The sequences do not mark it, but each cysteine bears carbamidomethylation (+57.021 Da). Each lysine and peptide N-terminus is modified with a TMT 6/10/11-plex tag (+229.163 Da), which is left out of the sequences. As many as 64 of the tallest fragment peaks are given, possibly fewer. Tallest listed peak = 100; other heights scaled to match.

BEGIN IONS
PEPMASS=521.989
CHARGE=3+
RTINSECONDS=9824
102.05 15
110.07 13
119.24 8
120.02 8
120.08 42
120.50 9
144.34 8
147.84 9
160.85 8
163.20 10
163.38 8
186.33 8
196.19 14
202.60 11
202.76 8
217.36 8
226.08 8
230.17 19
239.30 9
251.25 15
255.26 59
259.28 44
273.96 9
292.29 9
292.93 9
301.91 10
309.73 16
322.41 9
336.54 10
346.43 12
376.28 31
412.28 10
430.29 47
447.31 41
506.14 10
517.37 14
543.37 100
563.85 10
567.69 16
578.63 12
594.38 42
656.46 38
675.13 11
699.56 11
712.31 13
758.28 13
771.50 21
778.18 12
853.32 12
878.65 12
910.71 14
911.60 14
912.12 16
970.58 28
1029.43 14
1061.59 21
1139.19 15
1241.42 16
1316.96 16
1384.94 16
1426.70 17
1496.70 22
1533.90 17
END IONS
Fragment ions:
376.28: y1
447.31: y2
594.38: y3
430.29: b2
543.37: b3
656.46: b4
970.58: b7
412.28: b2-H2O
102.05: E immonium
120.08: F immonium
230.17: intact tag
Hits:
#1 ISIINEAFAK [99%]
Modifications: only the fixed ones
Chemical formula: C67[13C]8H124N14[15N]2O19
Share of listed intensity explained: 37%
Protein match: EF-hand domain-containing protein (MGAL_10B082737, A0A8B6EM03)
Measured neutral mass: 1562.945 Da

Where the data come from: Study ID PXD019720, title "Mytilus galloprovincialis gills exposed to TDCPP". Sample source (organism): Mytilus galloprovincialis. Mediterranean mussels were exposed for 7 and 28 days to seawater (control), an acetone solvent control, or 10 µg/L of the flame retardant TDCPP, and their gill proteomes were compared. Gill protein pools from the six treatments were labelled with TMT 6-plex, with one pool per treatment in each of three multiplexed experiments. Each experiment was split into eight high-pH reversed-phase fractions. Sample details: run type: fraction series; material: gills; mixed conditions: control, solvent control (acetone) and TDCPP 10 µg/L at 7 and 28 days; extract: high pH reversed-phase peptide fraction; fraction: fraction 7. The peptides result from digestion with trypsin. Instrument: LTQ Orbitrap Elite.